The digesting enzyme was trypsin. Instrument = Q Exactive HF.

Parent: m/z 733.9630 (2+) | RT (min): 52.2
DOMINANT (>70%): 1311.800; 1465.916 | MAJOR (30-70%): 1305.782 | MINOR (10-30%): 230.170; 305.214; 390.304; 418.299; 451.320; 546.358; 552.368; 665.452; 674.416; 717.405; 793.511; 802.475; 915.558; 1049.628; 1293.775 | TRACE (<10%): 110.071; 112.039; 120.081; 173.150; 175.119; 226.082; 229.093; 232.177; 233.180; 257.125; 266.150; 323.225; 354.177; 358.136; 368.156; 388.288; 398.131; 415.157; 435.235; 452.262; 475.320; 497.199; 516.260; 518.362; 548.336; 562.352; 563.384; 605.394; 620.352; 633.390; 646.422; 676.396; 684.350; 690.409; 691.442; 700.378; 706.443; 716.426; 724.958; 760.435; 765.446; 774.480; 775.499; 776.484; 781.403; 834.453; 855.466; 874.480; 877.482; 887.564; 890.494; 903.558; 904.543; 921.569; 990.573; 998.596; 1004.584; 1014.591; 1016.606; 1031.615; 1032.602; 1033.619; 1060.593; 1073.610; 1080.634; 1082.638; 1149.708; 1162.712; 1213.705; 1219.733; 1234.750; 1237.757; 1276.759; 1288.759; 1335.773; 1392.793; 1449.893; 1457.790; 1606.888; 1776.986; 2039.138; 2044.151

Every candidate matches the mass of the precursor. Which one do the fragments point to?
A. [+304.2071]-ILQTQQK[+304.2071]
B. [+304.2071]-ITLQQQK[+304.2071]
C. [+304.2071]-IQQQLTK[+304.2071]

C ([+304.2071]-IQQQLTK[+304.2071]).

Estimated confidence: secure, 99%
Ions assigned: cleaved tag 305.214, a1 390.304, b1 418.299, y1 451.320, a2 518.362, b2 546.358, y2 552.368, a3 646.422, y3 665.452, b3 674.416, p-18(2+) 724.958, a4 774.480, y4-18 775.499, y4-17 776.484, y4 793.511, b4 802.475, a5 887.564, y5-18 903.558, y5-17 904.543, b5 915.558, y5 921.569, b6-18 998.596, b6 1016.606, y6-18 1031.615, y6-17 1032.602, y6 1049.628